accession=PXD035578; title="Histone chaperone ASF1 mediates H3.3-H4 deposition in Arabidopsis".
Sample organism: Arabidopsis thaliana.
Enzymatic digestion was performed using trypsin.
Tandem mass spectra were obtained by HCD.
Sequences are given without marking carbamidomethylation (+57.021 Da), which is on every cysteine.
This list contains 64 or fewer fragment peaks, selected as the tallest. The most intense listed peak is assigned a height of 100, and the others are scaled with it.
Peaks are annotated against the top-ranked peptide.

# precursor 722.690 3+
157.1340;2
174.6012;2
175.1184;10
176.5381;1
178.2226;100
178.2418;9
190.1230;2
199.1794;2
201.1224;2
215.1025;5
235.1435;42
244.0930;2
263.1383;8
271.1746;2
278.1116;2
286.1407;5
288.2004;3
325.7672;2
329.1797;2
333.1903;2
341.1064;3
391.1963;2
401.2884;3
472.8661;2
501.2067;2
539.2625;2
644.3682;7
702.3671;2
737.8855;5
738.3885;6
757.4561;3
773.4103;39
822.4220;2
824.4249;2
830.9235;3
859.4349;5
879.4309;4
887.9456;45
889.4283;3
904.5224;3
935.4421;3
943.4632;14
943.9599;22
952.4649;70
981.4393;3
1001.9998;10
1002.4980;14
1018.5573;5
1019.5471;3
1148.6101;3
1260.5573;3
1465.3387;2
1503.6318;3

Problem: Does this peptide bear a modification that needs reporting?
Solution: No modifications to list.

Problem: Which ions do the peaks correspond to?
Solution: {"175.1184": "y1 +R", "288.2004": "y2 +I", "401.2884": "y3 +L", "644.3682": "y5 +NE", "757.4561": "y6 +I", "904.5224": "y7 +F", "1018.5573": "y8 +N", "737.8855": "y12++", "773.4103": "y13++ +A", "830.9235": "y14++ +D", "859.4349": "y15++ +G", "887.9456": "y16++ +G", "952.4649": "y17++ +E", "1001.9998": "y18++ +V", "263.1383": "b2 +YV", "271.1746": "y2-NH3", "879.4309": "y16-NH3++", "943.4632": "y17-H2O++", "943.9599": "y17-NH3++", "235.1435": "a2", "244.0930": "int EN", "286.1407": "int VEG", "738.3885": "y12++ isotope", "1002.4980": "y18++ isotope"}

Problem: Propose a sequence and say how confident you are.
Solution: {"YVEGGDAGNRENFINELIR": "confident, 99%"}